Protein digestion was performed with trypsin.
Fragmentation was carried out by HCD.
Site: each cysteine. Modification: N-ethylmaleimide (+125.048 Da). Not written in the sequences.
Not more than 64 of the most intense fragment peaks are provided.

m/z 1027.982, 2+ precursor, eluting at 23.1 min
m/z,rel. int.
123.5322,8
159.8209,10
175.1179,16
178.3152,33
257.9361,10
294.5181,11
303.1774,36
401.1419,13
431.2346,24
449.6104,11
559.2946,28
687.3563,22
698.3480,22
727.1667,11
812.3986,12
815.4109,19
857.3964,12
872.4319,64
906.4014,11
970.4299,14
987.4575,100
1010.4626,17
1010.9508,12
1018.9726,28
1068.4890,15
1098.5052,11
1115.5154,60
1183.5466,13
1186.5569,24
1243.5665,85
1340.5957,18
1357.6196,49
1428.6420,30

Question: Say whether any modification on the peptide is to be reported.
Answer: Yes, this peptide has deamidation on N13.

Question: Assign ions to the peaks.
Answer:
ion	m/z
y_1	175.1179
y_3	303.1774
y_4	431.2346
y_5	559.2946
y_6	687.3563
y_7	815.4109
y_8	872.4319
y_9	987.4575
y_10	1115.5154
y_11	1186.5569
y_12	1243.5665
y_13	1357.6196
y_14	1428.6420
y_18^2	857.3964
b_8	698.3480
b_9	812.3986
b_12	1068.4890
b_13	1183.5466
y_9-NH3	970.4299
y_10-NH3	1098.5052
y_13-NH3	1340.5957
precursor-H2O^2	1018.9726

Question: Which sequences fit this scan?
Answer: LLDGGGNANGAQN[+0.9840]GQQQQGAR (0.99)

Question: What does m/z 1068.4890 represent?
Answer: m/z 1068.4890 is b_12: the first 12 residues (LLDGGGNANGAQ), charge 1+.

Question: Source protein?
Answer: Serine/threonine-protein kinase CBK1 (AAT19DRAFT_9701, A0A2T0A0Q5, Rhodotorula toruloides), residues 335 to 355 (shared; other genes: 2).